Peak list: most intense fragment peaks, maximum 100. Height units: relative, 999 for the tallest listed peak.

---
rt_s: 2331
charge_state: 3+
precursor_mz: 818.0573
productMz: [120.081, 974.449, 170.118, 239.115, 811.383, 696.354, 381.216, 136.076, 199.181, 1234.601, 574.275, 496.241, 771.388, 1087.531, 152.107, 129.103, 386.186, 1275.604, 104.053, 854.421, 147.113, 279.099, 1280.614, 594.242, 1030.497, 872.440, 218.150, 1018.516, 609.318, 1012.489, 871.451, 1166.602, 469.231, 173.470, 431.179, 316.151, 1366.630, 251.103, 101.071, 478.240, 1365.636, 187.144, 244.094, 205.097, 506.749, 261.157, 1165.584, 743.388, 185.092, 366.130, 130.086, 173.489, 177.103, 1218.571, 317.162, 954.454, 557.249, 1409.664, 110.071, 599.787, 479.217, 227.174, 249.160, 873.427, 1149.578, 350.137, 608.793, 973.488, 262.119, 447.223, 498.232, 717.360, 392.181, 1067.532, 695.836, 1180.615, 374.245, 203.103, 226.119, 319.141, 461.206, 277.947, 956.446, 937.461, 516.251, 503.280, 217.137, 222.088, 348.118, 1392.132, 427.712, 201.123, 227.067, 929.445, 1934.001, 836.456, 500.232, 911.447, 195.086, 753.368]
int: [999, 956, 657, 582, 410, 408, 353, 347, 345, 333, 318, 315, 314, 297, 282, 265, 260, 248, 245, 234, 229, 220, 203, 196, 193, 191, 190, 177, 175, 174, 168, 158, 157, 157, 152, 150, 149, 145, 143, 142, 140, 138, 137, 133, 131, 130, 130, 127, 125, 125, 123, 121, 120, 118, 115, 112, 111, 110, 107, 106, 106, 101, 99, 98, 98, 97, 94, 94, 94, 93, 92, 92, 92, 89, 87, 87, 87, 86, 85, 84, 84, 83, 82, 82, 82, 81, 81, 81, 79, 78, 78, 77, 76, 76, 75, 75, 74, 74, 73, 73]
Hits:
- THFGGGK(+86.04)TTGFGMIYDSLDYAK | highly likely
Calculated mass: 2451.1417 Da
Explained intensity: 64%
Bonds covered: 19 of 21
Protein: Small ribosomal subunit protein eS24 (Rps24, P62849)
Position in protein: 62-83
Species: Mus musculus
Observed mass: 2451.150 Da
Labelled peaks:
m/z 120.081: immonium F
m/z 974.449: y8
m/z 239.115: b2
m/z 811.383: y7
m/z 696.354: y6
m/z 381.216: y3
m/z 136.076: immonium Y
m/z 1234.601: b12
m/z 496.241: y4
m/z 771.388: b7
m/z 1087.531: y9
m/z 129.103: y1-H2O
m/z 386.186: b3
m/z 1275.604: y11
m/z 104.053: immonium M
m/z 854.421: b8-H2O
m/z 147.113: y1
m/z 279.099: int(YD)
m/z 1030.497: b10
m/z 872.440: b8
m/z 218.150: y2
m/z 609.318: y5
m/z 1012.489: b10-H2O
m/z 431.179: int(DSLD)
m/z 316.151: int(DSL)
m/z 1366.630: b13 iso1
m/z 251.103: int(YD-CO)
m/z 478.240: b9-H2O++
m/z 1365.636: b13
m/z 205.097: int(FG)
m/z 506.749: b10-H2O++
m/z 743.388: a7
m/z 185.092: int(TT-H2O)
m/z 366.130: int(YDS)
m/z 130.086: y1-NH3
m/z 177.103: int(FG-CO)
m/z 1218.571: y10
m/z 557.249: b6
m/z 110.071: immonium H
m/z 479.217: y4-NH3
m/z 350.137: int(DYA)
m/z 608.793: b12-H2O++
m/z 973.488: b9
m/z 262.119: int(FGG)
m/z 392.181: int(IYD)
m/z 203.103: int(TT)
m/z 319.141: int(FGGG)
m/z 956.446: b9-NH3
m/z 348.118: int(YDS-H2O)
m/z 427.712: b8-H2O++
m/z 201.123: y2-NH3
m/z 500.232: b5
m/z 753.368: b7-H2O

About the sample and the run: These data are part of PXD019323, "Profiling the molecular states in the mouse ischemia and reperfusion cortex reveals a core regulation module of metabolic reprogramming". Origin (species): Mus musculus. The proteins had been digested by trypsin. Spectra were recorded on Q Exactive Plus using HCD fragmentation.